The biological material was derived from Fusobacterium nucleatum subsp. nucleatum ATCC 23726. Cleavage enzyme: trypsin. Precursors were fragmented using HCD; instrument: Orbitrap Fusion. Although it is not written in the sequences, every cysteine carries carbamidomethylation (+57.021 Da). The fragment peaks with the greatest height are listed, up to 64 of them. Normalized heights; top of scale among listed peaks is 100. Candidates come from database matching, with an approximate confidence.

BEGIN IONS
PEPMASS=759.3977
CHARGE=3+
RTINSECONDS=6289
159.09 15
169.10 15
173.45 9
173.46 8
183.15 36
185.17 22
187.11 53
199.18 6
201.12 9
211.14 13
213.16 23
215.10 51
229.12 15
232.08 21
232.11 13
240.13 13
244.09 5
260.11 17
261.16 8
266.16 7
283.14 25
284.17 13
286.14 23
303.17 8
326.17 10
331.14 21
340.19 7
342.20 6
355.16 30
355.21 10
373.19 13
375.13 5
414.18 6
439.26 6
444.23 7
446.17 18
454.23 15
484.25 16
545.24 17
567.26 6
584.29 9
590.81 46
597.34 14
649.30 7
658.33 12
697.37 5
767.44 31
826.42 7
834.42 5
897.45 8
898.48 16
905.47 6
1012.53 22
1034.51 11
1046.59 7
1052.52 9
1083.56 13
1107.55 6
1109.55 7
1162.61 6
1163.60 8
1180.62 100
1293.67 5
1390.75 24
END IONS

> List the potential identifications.
DVACVIVEPIPANMGLIEAHK
Estimated confidence: firm

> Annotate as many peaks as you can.
169.10 is int PA, 183.15 is int PI-CO, 185.17 is int VI-CO, 187.11 is a2, 201.12 is int VE-CO, 211.14 is int PI, 213.16 is int VI, 215.10 is b2, 229.12 is int VE, 232.08 is int AC, 232.11 is int CV-CO, 260.11 is int CV, 266.16 is y2-H2O, 283.14 is int PAN, 284.17 is y2, 286.14 is b3, 326.17 is int VEP, 331.14 is int VAC, 340.19 is int EPI, 342.20 is int IVE, 355.21 is y3, 373.19 is int CVI, 414.18 is int PANM, 439.26 is int IVEP, 444.23 is int ACVI, 446.17 is b4, 484.25 is y4, 545.24 is b5, 584.29 is int PANMGL, 590.81 is y11^2+, 597.34 is y5, 658.33 is b6, 767.44 is y7, 898.48 is y8, 1012.53 is y9, 1083.56 is y10, 1162.61 is y11-H2O, 1163.60 is y11-NH3, 1180.62 is y11, 1390.75 is y13

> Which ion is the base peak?
m/z: 1180.62 | Ion: y11 | Description: the last 11 residues (PANMGLIEAHK), charge 1+

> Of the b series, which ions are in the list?
b2, b3, b4, b5 and b6.

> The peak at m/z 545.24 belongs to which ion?
It is b5 at m/z 545.24: the first 5 residues (DVACV), charge 1+.

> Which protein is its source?
Glutamate-1-semialdehyde 2,1-aminomutase (hemL, D5RFT1), residues 198 to 218.